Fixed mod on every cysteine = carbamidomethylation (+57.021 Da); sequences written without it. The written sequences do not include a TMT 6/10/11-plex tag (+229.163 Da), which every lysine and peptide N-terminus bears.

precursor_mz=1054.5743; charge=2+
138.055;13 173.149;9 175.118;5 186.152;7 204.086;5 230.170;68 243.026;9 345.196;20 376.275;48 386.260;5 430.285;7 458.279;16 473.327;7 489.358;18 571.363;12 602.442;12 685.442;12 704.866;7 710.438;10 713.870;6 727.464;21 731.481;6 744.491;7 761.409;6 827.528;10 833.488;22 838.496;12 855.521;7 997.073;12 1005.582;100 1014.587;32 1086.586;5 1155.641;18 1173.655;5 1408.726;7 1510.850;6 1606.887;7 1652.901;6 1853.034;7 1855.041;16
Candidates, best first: {"DIIRQPS[+79.9663]EEEIIK": "99%"}
Modified residues: phosphorylation on S7
Formula: C84[13C]8H157N20[15N]2O31P
Calculated mass: 2107.1332 Da
Species: Homo sapiens
Residues the ladder does not order: P6-E9
Matched peaks:
138.055;13 [?] 173.149;9 [?] 175.118;5 [?] 186.152;7 [?] 204.086;5 [?] 230.170;68 [intact tag] 243.026;9 [?] 345.196;20 [b1] 376.275;48 [y1] 386.260;5 [?] 430.285;7 [a2] 458.279;16 [b2] 473.327;7 [?] 489.358;18 [y2] 571.363;12 [b3] 602.442;12 [y3] 685.442;12 [?] 704.866;7 [b10-H3PO4(2+)] 710.438;10 [b4-NH3] 713.870;6 [?] 727.464;21 [b4] 731.481;6 [y4] 744.491;7 [?] 761.409;6 [b11-H3PO4(2+)] 827.528;10 [a5] 833.488;22 [y12-H3PO4(2+)] 838.496;12 [b5-NH3] 855.521;7 [b5] 997.073;12 [?] 1005.582;100 [prec-H3PO4(2+)] 1014.587;32 [?] 1086.586;5 [?] 1155.641;18 [y8-H3PO4] 1173.655;5 [?] 1408.726;7 [b10-H3PO4] 1510.850;6 [?] 1606.887;7 [?] 1652.901;6 [?] 1853.034;7 [?] 1855.041;16 [?]

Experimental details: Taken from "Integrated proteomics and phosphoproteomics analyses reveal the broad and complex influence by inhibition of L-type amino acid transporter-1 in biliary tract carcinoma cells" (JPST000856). Species sampled: Homo sapiens. Recorded for this sample: strain: HuCCT1; material: biliary tract cancer cells; extract: IMAC phosphopeptide enrichment. Proteolysis: trypsin. Measured on Q Exactive.